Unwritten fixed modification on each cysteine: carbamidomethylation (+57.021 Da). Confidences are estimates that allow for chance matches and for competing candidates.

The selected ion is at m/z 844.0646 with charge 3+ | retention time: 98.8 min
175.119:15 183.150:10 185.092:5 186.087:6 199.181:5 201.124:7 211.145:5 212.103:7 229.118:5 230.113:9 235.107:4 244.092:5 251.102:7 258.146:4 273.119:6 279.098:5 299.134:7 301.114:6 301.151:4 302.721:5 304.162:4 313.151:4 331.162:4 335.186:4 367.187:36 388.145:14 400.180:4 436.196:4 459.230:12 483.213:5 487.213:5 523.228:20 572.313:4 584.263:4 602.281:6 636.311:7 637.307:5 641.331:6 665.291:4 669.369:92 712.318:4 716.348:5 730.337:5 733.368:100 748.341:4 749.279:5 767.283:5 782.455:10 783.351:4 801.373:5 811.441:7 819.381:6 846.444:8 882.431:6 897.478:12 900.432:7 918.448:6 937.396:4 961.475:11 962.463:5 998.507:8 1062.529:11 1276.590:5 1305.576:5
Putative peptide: GATSTTTQAVSGQDYTDIPLSNM[Oxidation]R
Posterior probability: 0.99
Molecular formula: C103H168N30O42S | Calculated mass: 2529.1653 Da | Intensity explained: 83% | Backbone bonds with an ion: 13 of 23 | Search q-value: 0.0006 | Protein: Dihydrolipoyllysine-residue acetyltransferase component of pyruvate dehydrogenase complex, mitochondrial (dlat-1, Q19749) | Location: 261-284 | Organism: Caenorhabditis elegans | Order taken from the database: G1-T3, S4-Q8, S11-D14, N22-M23
Ion assignments: 175.119 -> y1, 183.150 -> int(IP-CO), 186.087 -> int(GQ), 201.124 -> int(LS), 211.145 -> int(IP), 212.103 -> b3-H2O, 229.118 -> int(DI), 230.113 -> b3, 244.092 -> int(QD), 251.102 -> int(DY-CO), 258.146 -> int(AVS), 273.119 -> int(SGQ), 279.098 -> int(DY), 299.134 -> b4-H2O, 301.114 -> int(GQD), 301.151 -> int(TQA), 313.151 -> int(TTQ-H2O), 331.162 -> int(TTQ), 335.186 -> y6-CH4SO^2+, 367.187 -> y6^2+, 388.145 -> int(SGQD), 400.180 -> b5-H2O, 436.196 -> y3, 459.230 -> y4-CH4SO, 523.228 -> y4, 572.313 -> y5-CH4SO, 602.281 -> b7-H2O, 636.311 -> y5, 669.369 -> y6-CH4SO, 716.348 -> y6-NH3, 730.337 -> b8-H2O, 733.368 -> y6, 748.341 -> b8, 782.455 -> y7-CH4SO, 801.373 -> b9-H2O, 819.381 -> b9, 846.444 -> y7, 897.478 -> y8-CH4SO, 900.432 -> b10-H2O, 918.448 -> b10, 961.475 -> y8, 1062.529 -> y9, 1305.576 -> b14

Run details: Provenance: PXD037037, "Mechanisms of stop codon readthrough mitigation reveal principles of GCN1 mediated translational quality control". The study's record names Caenorhabditis elegans and Homo sapiens. Protein digestion was performed with trypsin. Instrument: Q Exactive HF; fragmentation: HCD.